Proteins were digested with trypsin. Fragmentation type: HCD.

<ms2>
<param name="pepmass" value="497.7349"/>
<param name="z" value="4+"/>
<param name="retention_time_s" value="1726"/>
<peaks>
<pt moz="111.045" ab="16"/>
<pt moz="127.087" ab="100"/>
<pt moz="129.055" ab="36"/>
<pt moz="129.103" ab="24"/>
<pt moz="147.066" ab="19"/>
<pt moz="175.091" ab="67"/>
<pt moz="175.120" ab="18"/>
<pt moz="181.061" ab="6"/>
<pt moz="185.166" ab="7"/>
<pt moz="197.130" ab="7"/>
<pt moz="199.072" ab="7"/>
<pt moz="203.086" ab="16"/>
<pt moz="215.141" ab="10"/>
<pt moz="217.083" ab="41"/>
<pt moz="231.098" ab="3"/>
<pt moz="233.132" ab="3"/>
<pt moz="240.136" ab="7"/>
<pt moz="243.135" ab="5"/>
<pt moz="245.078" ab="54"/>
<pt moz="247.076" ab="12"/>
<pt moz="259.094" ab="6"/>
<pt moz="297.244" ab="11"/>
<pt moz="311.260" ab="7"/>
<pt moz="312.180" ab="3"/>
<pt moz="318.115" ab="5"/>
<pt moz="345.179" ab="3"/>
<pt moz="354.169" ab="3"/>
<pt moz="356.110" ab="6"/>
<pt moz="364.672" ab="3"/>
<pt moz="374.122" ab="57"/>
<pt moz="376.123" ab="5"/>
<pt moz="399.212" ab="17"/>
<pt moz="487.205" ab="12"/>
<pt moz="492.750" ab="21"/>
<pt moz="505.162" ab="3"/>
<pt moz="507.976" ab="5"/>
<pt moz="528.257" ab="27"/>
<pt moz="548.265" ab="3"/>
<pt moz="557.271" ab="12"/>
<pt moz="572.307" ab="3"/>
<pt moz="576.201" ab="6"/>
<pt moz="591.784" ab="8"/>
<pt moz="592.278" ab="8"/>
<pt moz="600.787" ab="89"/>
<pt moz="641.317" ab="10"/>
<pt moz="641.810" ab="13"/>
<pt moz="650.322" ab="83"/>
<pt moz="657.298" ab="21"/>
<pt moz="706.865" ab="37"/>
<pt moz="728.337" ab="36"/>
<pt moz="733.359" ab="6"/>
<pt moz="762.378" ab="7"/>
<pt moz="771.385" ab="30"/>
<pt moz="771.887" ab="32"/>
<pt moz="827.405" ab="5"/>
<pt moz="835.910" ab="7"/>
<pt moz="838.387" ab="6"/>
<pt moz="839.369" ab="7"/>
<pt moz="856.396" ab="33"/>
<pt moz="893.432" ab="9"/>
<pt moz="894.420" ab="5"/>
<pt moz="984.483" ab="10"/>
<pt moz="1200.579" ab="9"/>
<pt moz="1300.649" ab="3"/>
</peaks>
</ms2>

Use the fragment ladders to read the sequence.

The precursor ion at m/z 497.7349 carries charge 4+, so its neutral mass is 1986.910 Da.

y ions in order from the C-terminus, measured from water plus a proton (19.018):
y1 175.120: +156.102 = R
y2 312.180: +137.060 = H
y3 399.212: +87.032 = S
y4 528.257: +129.045 = E
y5 657.298: +129.041 = E
y6 728.337: +71.039 = A
y7 856.396: +128.059 = Q
y8 984.483: +128.087 = K
From the final y ion to the full peptide (MH+): 1003.43 = an unassigned stretch

b fragments, read from the N-terminus, starting with one proton (1.007):
b2 203.086: +202.079 = possibly A + M, or D + S, or T + T
b3 318.115: +115.029 = D
b5 576.201: +258.086 = tentatively E + E

From b 576.201, y 984.483 and the neutral mass: 428.24 = an unassigned stretch

So far the sequence reads (202.079 Da)D(258.086 Da)(428.24 Da)KQAEESHR, with masses in place of the unread parts.

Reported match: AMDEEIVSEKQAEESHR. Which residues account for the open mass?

Gap 202.079 -> AM (202.078)
Gap 258.086 -> EE (258.085)
Gap 428.24 -> IVSE (428.227)
Peptide mass: 1986.895 Da (calculated).

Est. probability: 0.99
Peak identities: y1 175.120; y2 312.180; y3 399.212; y4 528.257; y5 657.298; y6 728.337; y6^2 364.672; y7 856.396; y8 984.483; y8^2 492.750; y9^2 557.271; y10 1200.579; y10^2 600.787; y11^2 650.322; y12^2 706.865; y13^2 771.385; y14^2 835.910; b2 203.086; b3 318.115; b5 576.201; y7-H2O 838.387; y7-NH3 839.369; y9-H2O^2 548.265; y10-H2O^2 591.784; y10-NH3^2 592.278; y11-H2O^2 641.317; y11-NH3^2 641.810; y13-H2O^2 762.378; a2 175.091; internal-SE-H2O 199.072; internal-EI-CO 215.141; internal-SE 217.083; internal-EE-CO 231.098; internal-EI 243.135; internal-DE 245.078; internal-MD 247.076; internal-EE 259.094; internal-SEK 345.179; internal-DEE-H2O 356.110; internal-DEE 374.122; internal-MDE 376.123; internal-DEEI 487.205; internal-MDEE 505.162; y13^2 M+1 771.887